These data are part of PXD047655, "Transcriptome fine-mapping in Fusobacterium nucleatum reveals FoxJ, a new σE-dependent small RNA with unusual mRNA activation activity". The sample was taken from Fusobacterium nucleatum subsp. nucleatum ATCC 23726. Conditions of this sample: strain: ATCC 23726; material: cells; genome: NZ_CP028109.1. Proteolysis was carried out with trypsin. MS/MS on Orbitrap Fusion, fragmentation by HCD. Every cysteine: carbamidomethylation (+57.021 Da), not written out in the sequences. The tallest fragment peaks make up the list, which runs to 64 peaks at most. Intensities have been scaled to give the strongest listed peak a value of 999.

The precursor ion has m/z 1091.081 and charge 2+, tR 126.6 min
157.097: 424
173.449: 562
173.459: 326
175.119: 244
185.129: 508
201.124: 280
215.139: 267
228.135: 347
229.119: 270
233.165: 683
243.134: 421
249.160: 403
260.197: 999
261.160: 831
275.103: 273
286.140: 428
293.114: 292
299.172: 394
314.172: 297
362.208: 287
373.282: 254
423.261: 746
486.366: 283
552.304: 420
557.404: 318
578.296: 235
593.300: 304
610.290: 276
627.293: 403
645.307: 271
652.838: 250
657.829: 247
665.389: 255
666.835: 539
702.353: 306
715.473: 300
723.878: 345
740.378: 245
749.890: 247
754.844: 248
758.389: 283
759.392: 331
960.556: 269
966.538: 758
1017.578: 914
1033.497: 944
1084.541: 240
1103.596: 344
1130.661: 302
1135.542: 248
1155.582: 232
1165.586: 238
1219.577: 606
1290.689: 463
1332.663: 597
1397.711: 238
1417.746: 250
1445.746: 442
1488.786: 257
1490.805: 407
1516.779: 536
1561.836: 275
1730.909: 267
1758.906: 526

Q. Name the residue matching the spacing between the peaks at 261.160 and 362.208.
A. The spacing comes out at 101.048. That corresponds to threonine (T), residue mass 101.048.

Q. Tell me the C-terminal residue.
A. That is lysine (K).

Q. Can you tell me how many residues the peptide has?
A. Residue count: 18.

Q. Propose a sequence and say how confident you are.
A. IFTPSSREDWLLALEYIK (prob. 0.99)

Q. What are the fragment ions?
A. a2 at 233.165 | y2 at 260.197 | b2 at 261.160 | TPS internal at 286.140 | ALE internal at 314.172 | b3 at 362.208 | y3 at 423.261 | y4 at 552.304 | b10++ at 610.290 | b11-H2O++ at 657.829 | y5 at 665.389 | b11++ at 666.835 | b13-H2O++ at 749.890 | b9 at 1033.497 | y9-H2O at 1130.661 | b10 at 1219.577 | b11 at 1332.663 | a12 at 1417.746 | b12 at 1445.746 | a13 at 1488.786 | b13 at 1516.779 | a15 at 1730.909 | b15 at 1758.906

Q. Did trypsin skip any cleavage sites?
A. Missed after R7; count 1.

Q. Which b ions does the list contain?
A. b2, b3, b9, b10, b11, b12, b13 and b15.